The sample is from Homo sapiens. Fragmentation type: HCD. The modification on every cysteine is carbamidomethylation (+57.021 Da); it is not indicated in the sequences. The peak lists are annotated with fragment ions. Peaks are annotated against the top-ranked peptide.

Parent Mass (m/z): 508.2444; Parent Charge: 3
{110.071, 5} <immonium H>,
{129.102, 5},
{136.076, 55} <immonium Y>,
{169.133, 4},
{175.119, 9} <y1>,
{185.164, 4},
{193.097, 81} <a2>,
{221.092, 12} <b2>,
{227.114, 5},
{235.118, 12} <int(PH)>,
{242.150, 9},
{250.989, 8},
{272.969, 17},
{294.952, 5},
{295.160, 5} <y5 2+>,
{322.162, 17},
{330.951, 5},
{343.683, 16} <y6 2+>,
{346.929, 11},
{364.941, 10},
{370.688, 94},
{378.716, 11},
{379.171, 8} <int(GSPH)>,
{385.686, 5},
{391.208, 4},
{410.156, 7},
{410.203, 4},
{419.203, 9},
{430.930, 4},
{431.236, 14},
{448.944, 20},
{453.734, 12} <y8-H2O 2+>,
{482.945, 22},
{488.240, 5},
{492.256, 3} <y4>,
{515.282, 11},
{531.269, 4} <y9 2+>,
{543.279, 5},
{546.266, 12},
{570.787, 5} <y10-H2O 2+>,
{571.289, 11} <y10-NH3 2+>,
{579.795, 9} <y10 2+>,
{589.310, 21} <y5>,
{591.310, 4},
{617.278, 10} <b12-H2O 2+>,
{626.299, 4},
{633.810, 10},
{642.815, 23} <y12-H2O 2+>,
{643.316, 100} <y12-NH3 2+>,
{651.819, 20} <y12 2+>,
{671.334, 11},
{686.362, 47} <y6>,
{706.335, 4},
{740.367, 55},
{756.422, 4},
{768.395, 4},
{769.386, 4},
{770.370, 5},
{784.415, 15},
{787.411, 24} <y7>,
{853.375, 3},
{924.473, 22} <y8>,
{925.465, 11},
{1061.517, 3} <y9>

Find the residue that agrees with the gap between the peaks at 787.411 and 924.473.
Peak-to-peak difference 137.062; matches histidine (H), residue mass 137.059.

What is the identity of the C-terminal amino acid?
That is arginine (R).

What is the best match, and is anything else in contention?
1. GYGSPHHTPPYGPR: 99%

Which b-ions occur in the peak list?
b2.

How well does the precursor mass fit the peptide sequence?
Theoretical m/z 508.2444; mass error 0.0 ppm.

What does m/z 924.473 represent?
mz=924.473; ion=y8; description=the last 8 residues (HTPPYGPR), charge 1+